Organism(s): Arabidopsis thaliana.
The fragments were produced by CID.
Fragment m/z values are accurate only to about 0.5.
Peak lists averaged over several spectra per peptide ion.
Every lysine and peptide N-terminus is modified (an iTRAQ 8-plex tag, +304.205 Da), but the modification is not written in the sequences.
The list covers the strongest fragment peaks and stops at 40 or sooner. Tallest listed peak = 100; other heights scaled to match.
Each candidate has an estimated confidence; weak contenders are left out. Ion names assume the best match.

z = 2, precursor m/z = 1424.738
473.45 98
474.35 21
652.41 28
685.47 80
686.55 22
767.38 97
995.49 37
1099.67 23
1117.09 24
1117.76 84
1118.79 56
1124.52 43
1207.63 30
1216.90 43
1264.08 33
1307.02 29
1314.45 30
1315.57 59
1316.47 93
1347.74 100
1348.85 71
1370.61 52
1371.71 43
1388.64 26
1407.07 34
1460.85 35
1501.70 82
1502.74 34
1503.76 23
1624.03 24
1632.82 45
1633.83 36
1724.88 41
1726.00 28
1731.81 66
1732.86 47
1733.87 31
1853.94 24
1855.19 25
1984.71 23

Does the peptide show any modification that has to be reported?
No, nothing to report.

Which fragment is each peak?
473.45 = y4, 685.47 = y6, 1117.76 = y7, 1216.90 = y8, 1347.74 = y9, 1460.85 = y10, 1624.03 = y11, 1724.88 = y12, 1853.94 = y13, 652.41 = b3, 767.38 = b4, 995.49 = b6, 1124.52 = b7, 1388.64 = b9, 1501.70 = b10, 1632.82 = b11, 1731.81 = b12, 1207.63 = b8-H2O, 1370.61 = b9-H2O, 474.35 = y4 isotope, 686.55 = y6 isotope, 1118.79 = y7 isotope, 1348.85 = y9 isotope, 1371.71 = b9-H2O isotope, 1502.74 = b10 isotope, 1633.83 = b11 isotope, 1726.00 = y12 isotope, 1732.86 = b12 isotope

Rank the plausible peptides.
SMEDVEETYIMVKPDGIQR, 99%

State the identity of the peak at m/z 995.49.
At m/z 995.49 the ion is b6, which denotes the first 6 residues (SMEDVE), charge 1+.